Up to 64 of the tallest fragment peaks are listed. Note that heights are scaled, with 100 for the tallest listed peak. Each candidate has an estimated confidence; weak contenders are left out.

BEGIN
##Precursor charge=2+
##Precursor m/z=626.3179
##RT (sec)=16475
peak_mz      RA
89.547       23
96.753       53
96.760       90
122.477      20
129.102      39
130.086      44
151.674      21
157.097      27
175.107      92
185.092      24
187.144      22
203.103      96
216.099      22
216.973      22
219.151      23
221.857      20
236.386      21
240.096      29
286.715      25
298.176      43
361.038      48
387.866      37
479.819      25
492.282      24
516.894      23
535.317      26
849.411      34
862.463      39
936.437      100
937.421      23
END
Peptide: TTISNDGATIMK (90%)
Mods: none
Error: +2.9 ppm
Share of listed intensity explained: 44%
Observed mass: 1250.621 Da
Order taken from the database: N5-A8, T9-K12
Marked peaks:
y1-H2O 129.102
y1-NH3 130.086
a2 175.107
b2-H2O 185.092
b2 203.103
b3-H2O 298.176
y4 492.282
y8 849.411
y9 936.437

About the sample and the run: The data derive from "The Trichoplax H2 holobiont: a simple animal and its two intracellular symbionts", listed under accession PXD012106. Species of origin: Trichoplax sp. H2. Digestion: trypsin. The spectra come from Q Exactive, and fragmentation was by HCD.